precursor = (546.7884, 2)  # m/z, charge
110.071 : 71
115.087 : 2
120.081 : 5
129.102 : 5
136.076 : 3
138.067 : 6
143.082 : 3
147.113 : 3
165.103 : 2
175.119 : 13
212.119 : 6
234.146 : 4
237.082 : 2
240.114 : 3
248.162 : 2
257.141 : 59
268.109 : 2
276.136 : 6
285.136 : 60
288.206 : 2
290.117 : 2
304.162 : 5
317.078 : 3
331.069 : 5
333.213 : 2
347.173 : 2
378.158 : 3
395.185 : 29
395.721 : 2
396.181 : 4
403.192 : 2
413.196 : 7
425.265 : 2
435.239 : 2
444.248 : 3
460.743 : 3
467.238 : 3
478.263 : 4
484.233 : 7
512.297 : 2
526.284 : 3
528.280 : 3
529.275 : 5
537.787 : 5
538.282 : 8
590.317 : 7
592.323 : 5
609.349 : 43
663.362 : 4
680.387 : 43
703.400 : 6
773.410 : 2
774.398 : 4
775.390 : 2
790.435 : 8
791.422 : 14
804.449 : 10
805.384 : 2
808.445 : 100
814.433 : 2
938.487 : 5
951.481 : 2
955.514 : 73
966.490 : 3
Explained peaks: imm(H) 110.071; imm(F) 120.081; y1 175.119; a2 257.141; internal-FQ 276.136; b2 285.136; y2 288.206; internal-FQA 347.173; b3-H2O 395.185; y7-H2O++ 395.721; b7++ 403.192; b3 413.196; y3 425.265; internal-PSHI 435.239; y8++ 478.263; b4 484.233; y4 512.297; prec-H2O++ 537.787; prec-NH3++ 538.282; y5-NH3 592.323; y5 609.349; y6-NH3 663.362; y6 680.387; y7-H2O 790.435; y7-NH3 791.422; b7 805.384; y7 808.445; y8-NH3 938.487; y8 955.514
Top candidate: HFQAPSHIR, probability 0.99
Modified residues: none
Chemical formula: C49H73N17O12
Monoisotopic mass: 1091.5625 Da
Mass error: -0.2 ppm
Matched intensity: 83%
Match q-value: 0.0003
From protein: GEO07453p1 (RpL26, Q9VVU2)
Protein positions: 18-26
Protein's organism: Drosophila melanogaster
Measured neutral mass: 1091.562 Da
Stretches of unproven order: none

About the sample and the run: The sample was sourced from Drosophila melanogaster. Conditions of this sample: strain: Schneider 2 (S2) cells; material: cultured cells; medium: Sf-900II serum-free medium. The sample was digested using trypsin.